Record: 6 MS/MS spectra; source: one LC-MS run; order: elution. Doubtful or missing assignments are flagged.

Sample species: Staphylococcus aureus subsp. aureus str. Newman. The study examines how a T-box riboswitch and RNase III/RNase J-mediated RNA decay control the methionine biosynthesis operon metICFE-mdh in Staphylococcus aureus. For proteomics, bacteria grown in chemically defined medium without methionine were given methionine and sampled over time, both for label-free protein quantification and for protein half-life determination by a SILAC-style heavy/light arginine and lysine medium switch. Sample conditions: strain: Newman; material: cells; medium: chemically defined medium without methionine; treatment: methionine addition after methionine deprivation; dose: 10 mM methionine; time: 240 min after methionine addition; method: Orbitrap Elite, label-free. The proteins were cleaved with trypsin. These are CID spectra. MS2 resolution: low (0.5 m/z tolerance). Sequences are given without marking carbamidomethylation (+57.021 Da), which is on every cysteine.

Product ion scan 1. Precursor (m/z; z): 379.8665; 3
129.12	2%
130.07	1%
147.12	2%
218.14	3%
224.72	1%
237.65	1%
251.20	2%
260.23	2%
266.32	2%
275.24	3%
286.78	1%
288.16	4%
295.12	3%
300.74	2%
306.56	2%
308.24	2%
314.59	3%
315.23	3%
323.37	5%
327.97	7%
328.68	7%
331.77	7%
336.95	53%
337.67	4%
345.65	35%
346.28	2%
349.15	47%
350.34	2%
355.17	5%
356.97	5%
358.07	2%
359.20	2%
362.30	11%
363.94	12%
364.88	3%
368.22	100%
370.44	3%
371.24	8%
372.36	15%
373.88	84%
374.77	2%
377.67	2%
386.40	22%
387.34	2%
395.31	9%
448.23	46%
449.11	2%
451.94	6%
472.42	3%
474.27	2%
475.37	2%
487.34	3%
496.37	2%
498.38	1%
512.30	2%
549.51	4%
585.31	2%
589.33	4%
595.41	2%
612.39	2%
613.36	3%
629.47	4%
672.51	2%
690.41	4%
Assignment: FRGNNTVMAK (99%)
Neutral mass: 1136.578 Da
Ions assigned: parent-H2O³⁺ at 373.88 | b_6-H2O²⁺ at 336.95 | y_3 at 349.15 | y_4 at 448.23 | b_6²⁺ at 345.65 | b_7-H2O²⁺ at 386.40 | b_7²⁺ at 395.31 | b_5 at 589.33 | b_6 at 690.41 | y_2 at 218.14 | y_5²⁺ at 275.24 | y_4+i at 449.11 | b_4 at 475.37 | y_3+i at 350.34

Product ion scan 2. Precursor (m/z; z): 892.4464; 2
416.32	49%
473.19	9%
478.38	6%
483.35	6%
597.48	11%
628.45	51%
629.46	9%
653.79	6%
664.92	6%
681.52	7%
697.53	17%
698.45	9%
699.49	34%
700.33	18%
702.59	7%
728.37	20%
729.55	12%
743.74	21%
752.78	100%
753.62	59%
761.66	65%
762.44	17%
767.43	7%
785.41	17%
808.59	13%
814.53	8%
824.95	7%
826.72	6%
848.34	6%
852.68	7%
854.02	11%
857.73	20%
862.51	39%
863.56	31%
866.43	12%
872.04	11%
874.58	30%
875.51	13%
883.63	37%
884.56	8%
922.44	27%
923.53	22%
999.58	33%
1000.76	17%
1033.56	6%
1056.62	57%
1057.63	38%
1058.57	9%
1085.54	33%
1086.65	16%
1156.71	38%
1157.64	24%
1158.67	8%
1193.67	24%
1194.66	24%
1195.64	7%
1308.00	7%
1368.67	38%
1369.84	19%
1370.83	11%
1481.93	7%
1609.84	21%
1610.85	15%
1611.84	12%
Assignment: FDQSLHGHYAPDIKR (70%); else FDQSLHGHYAPDLKR (30%)
The I/L forms fit the peaks equally well.
Neutral mass: 1782.878 Da
Ions assigned, taking the likeliest candidate: y_13²⁺ at 761.66 | y_9 at 1056.62 | y_5 at 628.45 | y_3 at 416.32 | y_7 at 862.51 | b_12 at 1368.67 | y_9+i at 1057.63 | b_10 at 1156.71 | parent-H2O²⁺ at 883.63 | y_6 at 699.49 | y_8 at 999.58 | b_9 at 1085.54 | b_8 at 922.44 | b_10+i at 1157.64 | y_10 at 1193.67 | b_14 at 1609.84 | b_6 at 728.37 | b_12+i at 1369.84 | y_6+i at 700.33 | b_7 at 785.41 | y_12²⁺ at 697.53 | y_8+i at 1000.76 | b_9+i at 1086.65 | b_14+i at 1610.85 | b_6+i at 729.55 | y_10²⁺ at 597.48 | y_5+i at 629.46 | y_6-H2O at 681.52 | b_13 at 1481.93 | b_7-H2O at 767.43 | b_4 at 478.38 | y_11²⁺ at 653.79

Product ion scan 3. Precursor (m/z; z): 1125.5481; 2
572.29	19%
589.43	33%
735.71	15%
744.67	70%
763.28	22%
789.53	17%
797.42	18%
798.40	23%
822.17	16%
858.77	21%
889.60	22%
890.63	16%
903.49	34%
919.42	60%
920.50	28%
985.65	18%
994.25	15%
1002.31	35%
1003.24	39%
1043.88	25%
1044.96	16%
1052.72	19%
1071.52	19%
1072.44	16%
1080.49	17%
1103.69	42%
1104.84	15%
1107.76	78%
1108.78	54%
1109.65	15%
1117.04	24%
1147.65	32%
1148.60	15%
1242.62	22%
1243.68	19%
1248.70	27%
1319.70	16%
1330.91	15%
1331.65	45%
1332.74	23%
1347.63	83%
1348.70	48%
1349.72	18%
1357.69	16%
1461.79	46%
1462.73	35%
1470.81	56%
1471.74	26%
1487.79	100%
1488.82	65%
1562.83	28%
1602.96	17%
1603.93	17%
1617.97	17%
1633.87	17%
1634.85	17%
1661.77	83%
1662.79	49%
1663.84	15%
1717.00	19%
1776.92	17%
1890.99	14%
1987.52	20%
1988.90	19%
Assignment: SCSTVIDRPMTVNTVNNDVK (99%)
Neutral mass: 2249.082 Da
Ions assigned: y_13 at 1487.79 | b_12 at 1347.63 | b_15 at 1661.77 | y_13²⁺ at 744.67 | y_13+i at 1488.82 | b_8 at 919.42 | b_15+i at 1662.79 | b_12+i at 1348.70 | b_13 at 1461.79 | y_12 at 1331.65 | y_10 at 1103.69 | b_18²⁺ at 1003.24 | y_18²⁺ or y_9 at 1002.31 | b_13+i at 1462.73 | y_8 at 903.49 | y_5 at 589.43 | b_10 at 1147.65 | b_14 at 1562.83 | b_8+i at 920.50 | b_11 at 1248.70 | y_12+i at 1332.74 | b_7 at 763.28 | y_15²⁺ at 858.77 | b_19²⁺ at 1052.72 | y_5-NH3 at 572.29 | y_9-NH3 at 985.65 | y_7 at 789.53 | y_14 at 1602.96 | a_15 at 1633.87 | y_14+i at 1603.93 | a_12 at 1319.70 | y_10+i at 1104.84 | b_10+i at 1148.60

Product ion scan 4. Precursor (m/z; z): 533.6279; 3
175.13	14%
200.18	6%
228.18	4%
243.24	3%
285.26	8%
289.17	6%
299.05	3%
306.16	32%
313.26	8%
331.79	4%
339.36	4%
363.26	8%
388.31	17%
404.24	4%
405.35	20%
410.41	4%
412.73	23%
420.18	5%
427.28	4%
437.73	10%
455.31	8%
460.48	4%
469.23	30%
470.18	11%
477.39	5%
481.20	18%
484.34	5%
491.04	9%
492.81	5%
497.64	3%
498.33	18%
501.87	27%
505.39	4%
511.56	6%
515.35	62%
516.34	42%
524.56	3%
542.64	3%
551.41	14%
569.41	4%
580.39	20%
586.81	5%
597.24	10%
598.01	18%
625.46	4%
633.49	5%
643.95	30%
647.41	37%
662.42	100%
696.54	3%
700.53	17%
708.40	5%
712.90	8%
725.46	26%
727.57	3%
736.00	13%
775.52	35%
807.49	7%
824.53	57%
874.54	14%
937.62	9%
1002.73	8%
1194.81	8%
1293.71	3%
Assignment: GAALNAVQVLEQVMR (99%)
Neutral mass: 1597.862 Da
Ions assigned: y_5 at 662.42 | y_4-H2O at 515.35 | b_9 at 824.53 | b_13²⁺ at 647.41 | y_6 at 775.52 | y_2 at 306.16 | b_10²⁺ at 469.23 | y_11²⁺ at 643.95 | y_8²⁺ at 501.87 | b_8 at 725.46 | b_9²⁺ at 412.73 | b_7-NH3 at 580.39 | y_3 at 405.35 | b_12²⁺ at 598.01 | b_6 at 498.33 | y_3-NH3 or y_6²⁺ at 388.31 | y_12²⁺ at 700.53 | y_9²⁺ at 551.41 | y_1 at 175.13 | y_7 at 874.54 | y_13²⁺ at 736.00 | y_7²⁺ at 437.73 | b_10 at 937.62 | a_4 at 285.26 | b_4 at 313.26 | b_12 at 1194.81 | b_14²⁺ at 712.90 | b_8²⁺ at 363.26 | y_8 at 1002.73 | b_9-NH3 at 807.49 | y_2-NH3 at 289.17 | b_3 at 200.18 | y_10²⁺ at 586.81 | b_8-NH3 at 708.40 | y_8-H2O²⁺ at 492.81 | y_5²⁺ at 331.79 | b_5 at 427.28 | b_10-H2O²⁺ at 460.48 | b_13 at 1293.71

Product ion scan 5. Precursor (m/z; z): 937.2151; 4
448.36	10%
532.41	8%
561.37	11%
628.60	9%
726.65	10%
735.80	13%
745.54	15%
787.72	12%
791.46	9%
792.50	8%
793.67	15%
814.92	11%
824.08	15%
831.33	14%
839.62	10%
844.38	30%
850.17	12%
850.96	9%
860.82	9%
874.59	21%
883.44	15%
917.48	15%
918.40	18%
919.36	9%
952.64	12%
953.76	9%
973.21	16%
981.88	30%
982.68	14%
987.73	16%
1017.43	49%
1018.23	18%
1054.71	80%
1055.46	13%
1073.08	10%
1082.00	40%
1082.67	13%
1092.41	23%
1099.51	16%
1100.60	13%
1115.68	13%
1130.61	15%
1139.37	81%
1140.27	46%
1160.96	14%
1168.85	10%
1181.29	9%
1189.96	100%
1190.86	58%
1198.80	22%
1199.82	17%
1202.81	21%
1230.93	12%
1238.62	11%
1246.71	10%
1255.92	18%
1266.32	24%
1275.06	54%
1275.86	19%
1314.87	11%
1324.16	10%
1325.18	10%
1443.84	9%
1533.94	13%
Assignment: IMTEHLNIFVGLTDEAQNAEIMIEKEEDQKEK (90%)
Neutral mass: 3744.831 Da
Ions assigned: y_20²⁺ at 1189.96 | y_19²⁺ at 1139.37 | y_22²⁺ at 1275.06 | y_17²⁺ at 1017.43 | y_18²⁺ at 1082.00 | y_16²⁺ at 981.88 | b_10 at 1198.80 | b_11 at 1255.92 | b_10+i at 1199.82 | b_9 at 1099.51 | y_23³⁺ at 883.44 | y_21³⁺ at 831.33 | b_9-NH3 at 1082.67 | b_9+i at 1100.60 | b_13²⁺ at 735.80 | b_8 at 952.64 | b_7 at 839.62 | y_23²⁺ at 1324.16 | b_8+i at 953.76 | b_11²⁺ at 628.60 | y_14²⁺ at 860.82 | y_4 at 532.41

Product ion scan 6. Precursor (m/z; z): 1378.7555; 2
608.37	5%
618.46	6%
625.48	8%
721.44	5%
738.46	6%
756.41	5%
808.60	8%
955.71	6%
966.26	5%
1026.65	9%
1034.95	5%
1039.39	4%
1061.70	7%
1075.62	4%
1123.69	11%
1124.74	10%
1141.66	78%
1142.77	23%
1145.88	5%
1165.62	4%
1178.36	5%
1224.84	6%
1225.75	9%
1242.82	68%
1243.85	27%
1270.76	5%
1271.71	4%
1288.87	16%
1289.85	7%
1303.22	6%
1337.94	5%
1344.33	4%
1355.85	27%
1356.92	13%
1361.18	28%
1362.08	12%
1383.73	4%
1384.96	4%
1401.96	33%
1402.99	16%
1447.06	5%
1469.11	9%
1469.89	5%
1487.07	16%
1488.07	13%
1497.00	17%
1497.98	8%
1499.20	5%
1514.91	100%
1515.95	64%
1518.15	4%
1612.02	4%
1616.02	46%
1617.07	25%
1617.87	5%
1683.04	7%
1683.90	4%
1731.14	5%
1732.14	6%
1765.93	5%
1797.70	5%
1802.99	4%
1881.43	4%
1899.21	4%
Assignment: RPIAEIQFADFILPATNQIISEAAK (90%)
Neutral mass: 2755.496 Da
Ions assigned: b_13 at 1514.91 | b_10 at 1141.66 | y_12 at 1242.82 | b_13+i at 1515.95 | y_15 at 1616.02 | b_12 at 1401.96 | y_13 at 1355.85 | y_12+i at 1243.85 | y_15+i at 1617.07 | b_10+i at 1142.77 | b_13-H2O at 1497.00 | b_12+i at 1402.99 | b_11 at 1288.87 | y_13+i at 1356.92 | b_10-H2O at 1123.69 | b_9 at 1026.65 | y_14 at 1469.11 | y_12-NH3 at 1225.75 | b_13-H2O+i at 1497.98 | b_7 at 808.60 | b_15 at 1683.04 | b_11+i at 1289.85 | y_12-H2O at 1224.84 | y_16+i at 1732.14 | y_6 at 618.46 | y_16 at 1731.14 | b_11-H2O at 1270.76 | y_13-H2O at 1337.94 | y_19²⁺ at 1039.39 | b_15+i at 1683.90 | b_14 at 1612.02